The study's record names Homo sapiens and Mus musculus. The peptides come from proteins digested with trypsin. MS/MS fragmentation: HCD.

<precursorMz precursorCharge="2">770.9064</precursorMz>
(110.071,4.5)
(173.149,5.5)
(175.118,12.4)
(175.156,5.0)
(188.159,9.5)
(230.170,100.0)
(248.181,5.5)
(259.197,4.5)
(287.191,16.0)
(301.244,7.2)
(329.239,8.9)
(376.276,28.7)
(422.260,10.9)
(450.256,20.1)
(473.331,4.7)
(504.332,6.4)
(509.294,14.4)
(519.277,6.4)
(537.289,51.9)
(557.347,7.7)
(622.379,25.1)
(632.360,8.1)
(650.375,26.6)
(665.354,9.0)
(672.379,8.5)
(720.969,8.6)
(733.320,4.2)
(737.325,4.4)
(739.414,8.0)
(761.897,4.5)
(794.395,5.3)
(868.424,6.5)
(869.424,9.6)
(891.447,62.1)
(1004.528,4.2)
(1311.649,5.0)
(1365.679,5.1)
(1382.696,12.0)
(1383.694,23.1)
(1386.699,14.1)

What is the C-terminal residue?
Lysine, written K.

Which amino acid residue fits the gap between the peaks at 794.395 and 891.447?
They sit 97.052 apart, and that matches proline (P) (residue mass 97.053).

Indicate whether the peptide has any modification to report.
Yes, record a TMT 6/10/11-plex tag on the N-terminus, carbamidomethylation on C7, deamidation on Q8 and a TMT 6/10/11-plex tag on K9.

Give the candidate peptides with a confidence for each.
(tmt)-GYSIPEC(cam)Q(deam)K(tmt) (98%)

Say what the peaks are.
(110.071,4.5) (?)
(173.149,5.5) (?)
(175.118,12.4) (?)
(175.156,5.0) (?)
(188.159,9.5) (?)
(230.170,100.0) (cleaved tag)
(248.181,5.5) (?)
(259.197,4.5) (a1)
(287.191,16.0) (b1)
(301.244,7.2) (?)
(329.239,8.9) (?)
(376.276,28.7) (y1)
(422.260,10.9) (a2)
(450.256,20.1) (b2)
(473.331,4.7) (?)
(504.332,6.4) (?)
(509.294,14.4) (a3)
(519.277,6.4) (b3-H2O)
(537.289,51.9) (b3)
(557.347,7.7) (?)
(622.379,25.1) (a4)
(632.360,8.1) (b4-H2O)
(650.375,26.6) (b4)
(665.354,9.0) (y3)
(672.379,8.5) (?)
(720.969,8.6) (?)
(733.320,4.2) (?)
(737.325,4.4) (?)
(739.414,8.0) (?)
(761.897,4.5) (parent-H2O(2+))
(794.395,5.3) (y4)
(868.424,6.5) (?)
(869.424,9.6) (?)
(891.447,62.1) (y5)
(1004.528,4.2) (y6)
(1311.649,5.0) (?)
(1365.679,5.1) (?)
(1382.696,12.0) (?)
(1383.694,23.1) (?)
(1386.699,14.1) (?)

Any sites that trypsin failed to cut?
No, none.

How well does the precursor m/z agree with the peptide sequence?
That is an error of -1.7 ppm, since the calculated m/z is 770.9077.

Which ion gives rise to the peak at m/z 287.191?
mz=287.191; ion=b1; description=the first residue (G), charge 1+